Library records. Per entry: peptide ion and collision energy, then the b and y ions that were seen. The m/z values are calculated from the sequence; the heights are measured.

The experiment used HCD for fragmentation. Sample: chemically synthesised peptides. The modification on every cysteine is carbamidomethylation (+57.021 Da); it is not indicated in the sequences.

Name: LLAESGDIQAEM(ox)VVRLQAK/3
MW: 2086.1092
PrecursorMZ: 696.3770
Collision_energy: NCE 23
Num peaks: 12
227.175 28 b2
298.213 7 b3
427.255 3 b4
514.287 1 b5
644.856 2 y11^2
701.398 2 y12^2
758.911 2 y13^2
787.422 10 y14^2
830.938 23 y15^2
895.459 21 y16^2
930.978 100 y17^2
987.520 7 y18^2

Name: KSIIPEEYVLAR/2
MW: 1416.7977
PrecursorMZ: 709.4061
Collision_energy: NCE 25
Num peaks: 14
175.119 2 y1
216.134 6 b2
329.218 10 b3
442.302 54 b4
488.759 6 y8^2
545.301 2 y9^2
621.372 3 y5
750.414 2 y6
797.440 1 b7
879.457 2 y7
976.510 100 y8
1089.594 10 y9
1202.678 6 y10
1289.710 12 y11

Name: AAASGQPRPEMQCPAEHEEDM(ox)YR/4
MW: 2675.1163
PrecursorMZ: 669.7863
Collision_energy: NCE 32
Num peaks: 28
143.081 83 b2
175.119 8 y1
214.119 17 b3
301.151 6 b4
338.182 3 y2
485.218 12 y3
486.231 6 b6
498.198 26 y7^2
562.719 6 y8^2
600.245 3 y4
646.764 29 y10^2
698.621 2 y16^3
726.780 7 y11^2
729.287 9 y5
730.972 52 y17^3
731.309 59 b20^3
773.658 4 y18^3
792.665 37 y19^3
821.676 72 y20^3
845.355 100 y21^3
858.330 19 y6
869.034 14 y22^3
995.389 22 y7
1095.954 5 y17^2
1096.460 6 b20^2
1124.431 8 y8
1195.468 4 y9
1292.521 11 y10

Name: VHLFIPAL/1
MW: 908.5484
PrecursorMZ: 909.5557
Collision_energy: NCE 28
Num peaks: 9
237.135 27 b2
300.192 15 y3
350.219 46 b3
413.276 4 y4
497.287 80 b4
610.371 100 b5
707.424 2 b6
778.461 4 b7
810.487 1 y7

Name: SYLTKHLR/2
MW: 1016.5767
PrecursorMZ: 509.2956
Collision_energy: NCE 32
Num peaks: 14
175.119 19 y1
251.103 70 b2
277.182 4 y4^2
288.203 10 y2
327.706 15 y5^2
364.187 12 b3
384.248 54 y6^2
425.262 46 y3
465.234 6 b4
465.780 21 y7^2
553.357 38 y4
654.405 100 y5
767.489 72 y6
843.472 2 b7